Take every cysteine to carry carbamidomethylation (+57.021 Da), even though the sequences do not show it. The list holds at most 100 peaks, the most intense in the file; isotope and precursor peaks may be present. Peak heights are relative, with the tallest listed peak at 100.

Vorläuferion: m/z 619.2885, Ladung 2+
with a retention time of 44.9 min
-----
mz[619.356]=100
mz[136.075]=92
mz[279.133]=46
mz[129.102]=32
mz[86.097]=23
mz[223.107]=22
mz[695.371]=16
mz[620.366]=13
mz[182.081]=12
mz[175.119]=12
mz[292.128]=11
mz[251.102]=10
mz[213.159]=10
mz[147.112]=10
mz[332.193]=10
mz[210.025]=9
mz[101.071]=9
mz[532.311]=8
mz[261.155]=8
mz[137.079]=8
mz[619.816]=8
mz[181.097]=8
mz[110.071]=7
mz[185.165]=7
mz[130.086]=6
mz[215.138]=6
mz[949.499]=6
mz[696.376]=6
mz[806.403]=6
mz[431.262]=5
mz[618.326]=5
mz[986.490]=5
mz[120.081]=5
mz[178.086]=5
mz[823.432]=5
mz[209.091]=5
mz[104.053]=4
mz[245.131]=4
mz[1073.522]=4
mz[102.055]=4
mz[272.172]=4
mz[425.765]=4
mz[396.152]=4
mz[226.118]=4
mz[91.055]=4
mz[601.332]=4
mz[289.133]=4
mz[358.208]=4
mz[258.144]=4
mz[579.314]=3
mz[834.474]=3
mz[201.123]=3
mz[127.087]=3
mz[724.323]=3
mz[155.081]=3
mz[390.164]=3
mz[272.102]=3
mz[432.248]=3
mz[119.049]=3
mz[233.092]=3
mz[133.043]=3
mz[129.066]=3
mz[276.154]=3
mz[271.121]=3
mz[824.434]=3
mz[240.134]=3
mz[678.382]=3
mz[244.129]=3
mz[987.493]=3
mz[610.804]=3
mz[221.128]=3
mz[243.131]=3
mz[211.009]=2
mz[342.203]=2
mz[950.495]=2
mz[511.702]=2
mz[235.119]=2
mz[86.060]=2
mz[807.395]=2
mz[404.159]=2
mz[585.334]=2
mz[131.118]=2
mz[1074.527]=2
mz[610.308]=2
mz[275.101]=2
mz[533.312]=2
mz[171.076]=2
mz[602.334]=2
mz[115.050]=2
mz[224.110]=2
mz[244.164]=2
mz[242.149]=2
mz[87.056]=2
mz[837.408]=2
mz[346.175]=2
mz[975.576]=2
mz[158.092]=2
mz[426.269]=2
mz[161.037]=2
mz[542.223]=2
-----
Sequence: YSYQYTVANK as its M+1 isotope, 0.90
Mods: none
Chemical formula: C57H81N13O18
Calculated mass: 1235.5823 Da
Explained intensity: 40%
Species: Homo sapiens
Measured neutral mass: 1236.562 Da (M+1 peak)
Assigned peaks:
  87.056 immonium N
  101.071 immonium Q
  129.102 y1-H2O
  130.086 y1-NH3
  136.075 immonium Y
  137.079 immonium Y+i
  147.112 y1
  223.107 a2
  224.110 a2+i
  233.092 b2-H2O
  244.129 y2-NH3
  251.102 b2
  258.144 y5-NH3²⁺
  261.155 y2
  332.193 y3
  396.152 b3-H2O
  431.262 y4
  532.311 y5
  533.312 y5+i
  542.223 b4
  695.371 y6
  696.376 y6+i
  806.403 y7-NH3
  823.432 y7
  824.434 y7+i
  986.490 y8
  987.493 y8+i
  1073.522 y9
  1074.527 y9+i

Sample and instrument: Derived from Homo sapiens. Experimental condition: material: lung tissue; clinical group: lung adenocarcinoma tumor; method: nanoLC-MS/MS, Q Exactive Plus, data-dependent, label-free. For digestion, trypsin was used. MS/MS fragmentation: HCD.